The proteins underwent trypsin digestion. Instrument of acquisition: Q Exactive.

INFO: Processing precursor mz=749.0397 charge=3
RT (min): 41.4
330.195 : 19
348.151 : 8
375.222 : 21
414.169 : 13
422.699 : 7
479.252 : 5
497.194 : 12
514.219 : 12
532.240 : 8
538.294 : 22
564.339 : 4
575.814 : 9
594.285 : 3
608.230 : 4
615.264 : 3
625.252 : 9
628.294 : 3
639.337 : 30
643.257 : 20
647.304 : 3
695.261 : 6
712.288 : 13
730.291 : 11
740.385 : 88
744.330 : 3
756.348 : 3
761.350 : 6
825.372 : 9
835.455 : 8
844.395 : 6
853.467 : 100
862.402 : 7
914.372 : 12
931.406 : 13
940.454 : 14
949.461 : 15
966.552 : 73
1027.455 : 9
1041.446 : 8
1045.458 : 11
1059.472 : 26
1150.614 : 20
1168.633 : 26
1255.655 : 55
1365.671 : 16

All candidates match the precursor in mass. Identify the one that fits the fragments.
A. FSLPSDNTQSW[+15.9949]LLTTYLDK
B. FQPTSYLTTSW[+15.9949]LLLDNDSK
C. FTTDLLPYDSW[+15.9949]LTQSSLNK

The answer is A.

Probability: 0.90
Fragment ions:
  375.222 y3
  538.294 y4
  639.337 y5
  740.385 y6
  853.467 y7
  966.552 y8
  1168.633 y9
  1255.655 y10
  949.461 y16++
  647.304 b6
  761.350 b7
  862.402 b8
  835.455 y7-H2O
  1150.614 y9-H2O
  575.814 y9-H2O++
  940.454 y16-H2O++
  744.330 b7-NH3
  844.395 b8-H2O
  1059.472 b10-H2O
  479.252 internal LTTY